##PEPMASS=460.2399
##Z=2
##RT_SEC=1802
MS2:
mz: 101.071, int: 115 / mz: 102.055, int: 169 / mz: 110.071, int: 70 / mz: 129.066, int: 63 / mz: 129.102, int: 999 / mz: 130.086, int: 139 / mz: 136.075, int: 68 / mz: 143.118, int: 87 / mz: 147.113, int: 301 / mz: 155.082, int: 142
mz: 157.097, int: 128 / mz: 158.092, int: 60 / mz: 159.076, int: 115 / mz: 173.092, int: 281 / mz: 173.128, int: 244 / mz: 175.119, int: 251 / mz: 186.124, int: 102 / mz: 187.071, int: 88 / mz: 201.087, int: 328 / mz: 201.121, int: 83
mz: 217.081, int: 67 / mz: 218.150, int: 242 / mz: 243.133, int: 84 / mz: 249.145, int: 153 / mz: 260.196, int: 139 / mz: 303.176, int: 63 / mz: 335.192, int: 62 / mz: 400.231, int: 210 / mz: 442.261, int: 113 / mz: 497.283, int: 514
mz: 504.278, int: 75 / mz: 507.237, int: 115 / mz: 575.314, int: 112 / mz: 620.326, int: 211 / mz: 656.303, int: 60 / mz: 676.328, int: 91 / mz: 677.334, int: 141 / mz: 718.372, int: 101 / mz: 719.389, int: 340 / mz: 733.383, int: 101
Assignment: AEVLD[Carbamidomethyl]STK
How sure: 90%
PTMs: carbamidomethylation on D5
Calculated monoisotopic mass: 918.4658 Da
Explained intensity: 43%
Bond coverage: 5 of 7
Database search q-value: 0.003
Protein match: Cytochrome b-c1 complex subunit Rieske, mitochondrial (Uqcrfs1, Q9CR68)
Neutral mass: 918.465 Da
Marked peaks: 102.055 -> imm(E) | 129.102 -> y1-18 | 130.086 -> y1-17 | 147.113 -> y1 | 173.092 -> a2 | 201.087 -> b2 | 335.192 -> y3 | 507.237 -> y4 | 620.326 -> y5 | 719.389 -> y6

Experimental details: Sample: Mus musculus. Conditions of this sample: genotype: wild type; material: bladder; extract: integral membrane fraction (carbonate-extracted); time: adult. The protein sample was treated with trypsin for digestion.